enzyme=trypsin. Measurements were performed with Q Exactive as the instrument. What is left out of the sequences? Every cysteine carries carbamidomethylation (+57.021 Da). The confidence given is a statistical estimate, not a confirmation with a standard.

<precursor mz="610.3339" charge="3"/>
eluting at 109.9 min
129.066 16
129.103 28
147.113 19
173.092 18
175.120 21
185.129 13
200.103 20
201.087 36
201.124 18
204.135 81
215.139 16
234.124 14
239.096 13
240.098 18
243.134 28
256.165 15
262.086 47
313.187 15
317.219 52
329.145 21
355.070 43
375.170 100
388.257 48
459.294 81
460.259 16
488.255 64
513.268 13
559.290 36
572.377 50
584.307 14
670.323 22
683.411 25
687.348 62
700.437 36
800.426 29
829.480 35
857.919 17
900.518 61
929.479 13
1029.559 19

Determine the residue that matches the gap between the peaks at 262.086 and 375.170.
The gap comes to 113.084. The residue that fits is leucine or isoleucine (L/I), residue mass 113.084.

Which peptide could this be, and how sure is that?
M(+15.99)NLIAQLEAEQIAALGK
P(correct): 0.99

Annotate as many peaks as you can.
y1-H2O = 129.103, y1 = 147.113, int(EA-CO) = 173.092, int(IA) = 185.129, int(AQ) = 200.103, int(EA) = 201.087, y2 = 204.135, int(LE-CO) = 215.139, int(LE) = 243.134, int(IAA) = 256.165, b2 = 262.086, int(IAQ) = 313.187, y3 = 317.219, int(AEQ) = 329.145, b3 = 375.170, y4 = 388.257, y5 = 459.294, a4 = 460.259, b4 = 488.255, b5 = 559.290, y6 = 572.377, b6-NH3 = 670.323, y7-NH3 = 683.411, b6 = 687.348, y7 = 700.437, y8 = 829.480, y9 = 900.518, b8 = 929.479, y10 = 1029.559